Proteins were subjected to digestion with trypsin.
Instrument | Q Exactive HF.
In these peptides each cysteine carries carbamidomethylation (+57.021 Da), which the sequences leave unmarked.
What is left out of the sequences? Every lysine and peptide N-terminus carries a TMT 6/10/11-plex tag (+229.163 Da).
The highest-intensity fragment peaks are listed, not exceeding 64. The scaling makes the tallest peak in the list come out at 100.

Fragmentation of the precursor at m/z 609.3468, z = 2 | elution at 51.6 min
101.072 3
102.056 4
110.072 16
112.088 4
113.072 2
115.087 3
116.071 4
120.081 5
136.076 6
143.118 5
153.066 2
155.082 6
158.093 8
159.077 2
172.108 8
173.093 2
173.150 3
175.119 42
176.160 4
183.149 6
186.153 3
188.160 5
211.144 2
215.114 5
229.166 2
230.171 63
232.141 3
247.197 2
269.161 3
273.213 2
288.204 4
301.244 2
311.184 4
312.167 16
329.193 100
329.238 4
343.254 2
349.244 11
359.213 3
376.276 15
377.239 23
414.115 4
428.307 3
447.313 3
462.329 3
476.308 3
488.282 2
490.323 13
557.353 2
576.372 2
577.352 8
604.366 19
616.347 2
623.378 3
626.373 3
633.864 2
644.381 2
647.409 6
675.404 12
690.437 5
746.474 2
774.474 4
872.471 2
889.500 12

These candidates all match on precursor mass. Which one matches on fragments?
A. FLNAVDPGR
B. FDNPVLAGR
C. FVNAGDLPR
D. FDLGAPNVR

A, i.e. FLNAVDPGR.

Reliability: very high, 99%
Peak annotations:
175.12 y1
232.14 y2
329.19 y3
377.24 b1
490.32 b2
604.37 b3
675.40 b4
774.47 b5
889.50 b6
158.09 y1-NH3
215.11 y2-NH3
311.18 y3-H2O
312.17 y3-NH3
872.47 b6-NH3
349.24 a1
462.33 a2
576.37 a3
647.41 a4
746.47 a5
155.08 int PG
112.09 R-NH3 immonium
120.08 F immonium
230.17 tag ion